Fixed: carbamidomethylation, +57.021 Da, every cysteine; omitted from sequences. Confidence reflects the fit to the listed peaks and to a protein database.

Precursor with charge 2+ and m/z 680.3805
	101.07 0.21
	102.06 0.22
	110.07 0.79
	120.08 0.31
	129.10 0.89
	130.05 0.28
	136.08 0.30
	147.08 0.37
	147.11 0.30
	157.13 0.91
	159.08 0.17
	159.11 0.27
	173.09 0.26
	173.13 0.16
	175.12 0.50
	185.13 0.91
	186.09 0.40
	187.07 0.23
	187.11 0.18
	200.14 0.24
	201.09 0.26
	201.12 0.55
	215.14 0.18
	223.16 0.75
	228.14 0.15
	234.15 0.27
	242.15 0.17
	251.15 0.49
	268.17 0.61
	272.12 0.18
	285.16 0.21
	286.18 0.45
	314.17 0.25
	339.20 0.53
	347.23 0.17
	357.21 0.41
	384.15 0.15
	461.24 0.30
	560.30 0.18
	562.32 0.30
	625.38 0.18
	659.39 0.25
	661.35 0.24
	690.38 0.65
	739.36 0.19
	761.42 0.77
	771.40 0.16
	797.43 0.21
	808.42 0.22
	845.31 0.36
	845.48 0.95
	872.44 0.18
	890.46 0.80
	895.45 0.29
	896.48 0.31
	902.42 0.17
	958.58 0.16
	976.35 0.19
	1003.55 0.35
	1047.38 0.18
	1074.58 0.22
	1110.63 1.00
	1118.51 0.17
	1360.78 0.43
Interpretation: ALTALEAGAGSAISK, probability 99%
PTMs: none; Molecular formula: C58H102N16O21; Source protein: Replication-associated recombination protein A (rarA, A0ABY3ZCK6); Protein's organism: Streptomyces rimosus; Measured neutral mass: 1358.746 Da
Fragment matches: 147.11 -> y1 | 234.15 -> y2 | 347.23 -> y3 | 562.32 -> y6 | 690.38 -> y8 | 761.42 -> y9 | 890.46 -> y10 | 1003.55 -> y11 | 1074.58 -> y12 | 185.13 -> b2 | 286.18 -> b3 | 357.21 -> b4 | 129.10 -> y1-H2O | 872.44 -> y10-H2O | 268.17 -> b3-H2O | 339.20 -> b4-H2O | 157.13 -> a2 | 186.09 -> internal GAG | 314.17 -> internal ALE | 102.06 -> E immonium

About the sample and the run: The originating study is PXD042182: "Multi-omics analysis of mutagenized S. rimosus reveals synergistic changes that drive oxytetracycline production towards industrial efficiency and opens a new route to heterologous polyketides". The sample analysed here came from Streptomyces rimosus subsp. rimosus. Conditions of this sample: material: cells. Proteolytic enzyme: trypsin. Instrument of acquisition: Q Exactive HF. Processing: isotope clusters collapsed and converted to charge 1; other peaks left as measured.